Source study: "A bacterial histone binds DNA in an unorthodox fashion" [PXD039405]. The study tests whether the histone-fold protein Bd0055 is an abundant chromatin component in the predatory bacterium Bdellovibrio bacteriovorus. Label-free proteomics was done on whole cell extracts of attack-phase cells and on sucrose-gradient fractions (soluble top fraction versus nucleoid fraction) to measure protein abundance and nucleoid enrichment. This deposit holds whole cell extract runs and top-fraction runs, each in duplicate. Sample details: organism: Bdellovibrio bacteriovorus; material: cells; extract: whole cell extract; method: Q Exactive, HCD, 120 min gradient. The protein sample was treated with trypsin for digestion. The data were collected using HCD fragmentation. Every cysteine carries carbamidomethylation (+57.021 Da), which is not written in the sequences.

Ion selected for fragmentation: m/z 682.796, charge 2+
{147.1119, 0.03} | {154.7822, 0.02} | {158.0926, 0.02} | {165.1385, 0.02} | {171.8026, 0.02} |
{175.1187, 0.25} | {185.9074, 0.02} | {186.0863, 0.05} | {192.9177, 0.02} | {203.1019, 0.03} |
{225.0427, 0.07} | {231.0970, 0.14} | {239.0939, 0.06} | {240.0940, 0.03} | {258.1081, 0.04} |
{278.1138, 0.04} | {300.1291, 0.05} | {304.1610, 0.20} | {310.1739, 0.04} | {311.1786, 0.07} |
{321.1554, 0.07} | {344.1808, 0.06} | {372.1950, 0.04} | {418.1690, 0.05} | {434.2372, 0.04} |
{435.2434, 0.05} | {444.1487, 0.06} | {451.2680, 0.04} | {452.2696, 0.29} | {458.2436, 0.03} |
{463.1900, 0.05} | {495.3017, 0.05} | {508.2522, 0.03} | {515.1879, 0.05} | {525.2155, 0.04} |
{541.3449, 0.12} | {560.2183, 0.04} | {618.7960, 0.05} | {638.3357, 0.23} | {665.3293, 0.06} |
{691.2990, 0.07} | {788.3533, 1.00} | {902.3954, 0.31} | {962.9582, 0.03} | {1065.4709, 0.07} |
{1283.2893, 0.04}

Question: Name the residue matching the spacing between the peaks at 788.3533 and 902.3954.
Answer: Taking the difference yields 114.0421, in agreement with asparagine (N), residue mass 114.0429.

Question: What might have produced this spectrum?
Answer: GGANYNPASNDER
Conf.: confident, 99%

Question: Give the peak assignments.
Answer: y1 (175.1187); y2 (304.1610); y6 (691.2990); y7 (788.3533); y8 (902.3954); y9 (1065.4709); b3 (186.0863); b4 (300.1291); b5 (463.1900); a3 (158.0926); internal NY (278.1138)

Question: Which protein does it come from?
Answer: Cell wall surface anchor family protein (Bd2740, Q6MJN2, Bdellovibrio bacteriovorus), residues 109 to 121.